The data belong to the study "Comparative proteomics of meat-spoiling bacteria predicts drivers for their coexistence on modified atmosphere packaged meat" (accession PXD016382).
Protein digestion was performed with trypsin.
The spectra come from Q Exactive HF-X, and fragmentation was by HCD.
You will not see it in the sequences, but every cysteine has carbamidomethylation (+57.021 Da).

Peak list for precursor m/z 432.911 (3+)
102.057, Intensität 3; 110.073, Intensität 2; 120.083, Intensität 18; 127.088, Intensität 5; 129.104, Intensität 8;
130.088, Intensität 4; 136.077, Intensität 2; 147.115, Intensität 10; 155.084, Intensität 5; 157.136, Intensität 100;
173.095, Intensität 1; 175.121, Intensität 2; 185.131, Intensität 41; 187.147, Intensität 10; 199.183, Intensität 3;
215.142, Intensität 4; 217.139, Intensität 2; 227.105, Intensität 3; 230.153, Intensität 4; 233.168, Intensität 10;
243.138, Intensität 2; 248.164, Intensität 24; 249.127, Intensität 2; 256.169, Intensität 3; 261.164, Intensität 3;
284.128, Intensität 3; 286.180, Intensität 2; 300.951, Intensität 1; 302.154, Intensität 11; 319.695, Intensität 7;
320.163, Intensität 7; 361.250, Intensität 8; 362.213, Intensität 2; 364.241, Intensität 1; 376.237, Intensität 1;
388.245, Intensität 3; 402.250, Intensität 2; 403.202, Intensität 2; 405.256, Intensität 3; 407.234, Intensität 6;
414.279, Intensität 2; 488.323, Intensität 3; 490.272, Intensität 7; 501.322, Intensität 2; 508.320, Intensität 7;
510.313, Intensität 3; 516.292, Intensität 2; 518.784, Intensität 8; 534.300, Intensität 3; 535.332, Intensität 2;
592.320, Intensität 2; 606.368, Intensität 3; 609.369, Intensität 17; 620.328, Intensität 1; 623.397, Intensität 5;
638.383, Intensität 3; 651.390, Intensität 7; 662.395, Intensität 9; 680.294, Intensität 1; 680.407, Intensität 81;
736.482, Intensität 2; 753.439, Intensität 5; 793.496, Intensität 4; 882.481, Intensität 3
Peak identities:
102.06 immonium E
120.08 immonium F
129.10 y1-H2O
130.09 y1-NH3
136.08 immonium Y
147.12 y1
233.17 a2
261.16 b2
407.23 y3
490.27 y8^2+
518.78 y9^2+
535.33 y4
592.32 y10^2+
606.37 y5
753.44 y6
882.48 y7
Possible peptides:
1) LFGPEFAKPYK | confident
Intensity explained: 18%; Residues the ladder does not order: P9-Y10
Probably mixed in: ALATFITK, 2+, precursor 432.77. Ions: b2 185.13, y2 248.16, b3 256.17, y3 361.25, y4 508.32, y5 609.37, y6 680.41, y7 793.50